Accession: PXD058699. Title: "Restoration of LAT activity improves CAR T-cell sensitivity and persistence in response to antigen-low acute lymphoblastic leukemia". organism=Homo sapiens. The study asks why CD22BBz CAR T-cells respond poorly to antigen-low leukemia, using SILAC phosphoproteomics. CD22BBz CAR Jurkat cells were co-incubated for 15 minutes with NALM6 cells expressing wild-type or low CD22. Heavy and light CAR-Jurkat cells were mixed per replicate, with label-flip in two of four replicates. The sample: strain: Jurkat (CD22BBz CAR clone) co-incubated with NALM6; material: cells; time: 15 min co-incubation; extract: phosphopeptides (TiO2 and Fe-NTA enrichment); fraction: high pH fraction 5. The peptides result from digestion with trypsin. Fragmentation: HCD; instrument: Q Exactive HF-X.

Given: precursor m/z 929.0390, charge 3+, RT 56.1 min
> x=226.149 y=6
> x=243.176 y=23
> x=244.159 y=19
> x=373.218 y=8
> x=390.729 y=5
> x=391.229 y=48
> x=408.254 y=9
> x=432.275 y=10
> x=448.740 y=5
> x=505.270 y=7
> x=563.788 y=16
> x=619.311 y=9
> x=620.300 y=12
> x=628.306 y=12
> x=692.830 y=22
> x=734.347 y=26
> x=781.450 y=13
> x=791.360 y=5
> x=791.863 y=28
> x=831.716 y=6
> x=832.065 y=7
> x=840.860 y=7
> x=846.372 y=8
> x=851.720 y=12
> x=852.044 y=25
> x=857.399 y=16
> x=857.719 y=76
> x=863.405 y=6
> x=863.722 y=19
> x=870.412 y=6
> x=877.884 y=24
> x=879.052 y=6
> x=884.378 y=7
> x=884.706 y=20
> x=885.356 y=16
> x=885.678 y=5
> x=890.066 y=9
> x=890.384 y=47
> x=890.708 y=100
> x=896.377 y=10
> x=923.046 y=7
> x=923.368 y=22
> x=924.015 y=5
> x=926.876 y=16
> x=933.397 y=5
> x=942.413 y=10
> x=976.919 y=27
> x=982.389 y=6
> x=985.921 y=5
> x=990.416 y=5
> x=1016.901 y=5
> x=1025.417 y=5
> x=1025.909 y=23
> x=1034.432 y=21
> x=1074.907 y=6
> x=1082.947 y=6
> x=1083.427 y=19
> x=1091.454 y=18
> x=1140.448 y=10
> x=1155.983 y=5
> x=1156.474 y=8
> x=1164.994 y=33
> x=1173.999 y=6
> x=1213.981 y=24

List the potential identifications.
QK(+4.03)FNDS(+79.97)EGDDT(+79.97)EETEDYR(+6.02)QFR(+6.02)
Confidence in the match: very strong, 99%

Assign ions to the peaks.
ion	m/z
b2-H2O	243.176
b2-NH3	244.159
y5++	391.229
b3	408.254
y6++	448.740
b4-NH3	505.270
y8++	563.788
b5-H2O	619.311
b5-NH3	620.300
y9++	628.306
y10++	692.830
y11-H3PO4++	734.347
y5	781.450
y12-H3PO4++	791.863
y14-H3PO4++	877.884
parent-H3PO4+++	896.377
parent-NH3+++	923.368
y14++	926.876
y15-H3PO4++	942.413
y15-H2O++	982.389
y16-H3PO4++	1025.909
y17-H3PO4++	1083.427
y18-H3PO4++	1140.448
y19-H3PO4++	1213.981

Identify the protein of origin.
Bcl-2-associated transcription factor 1 (BCLAF1, Q9NYF8), residues 392 to 412.

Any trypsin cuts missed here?
None present.

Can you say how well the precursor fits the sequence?
Taking 929.0383 as the calculated m/z, the error equals +0.8 ppm.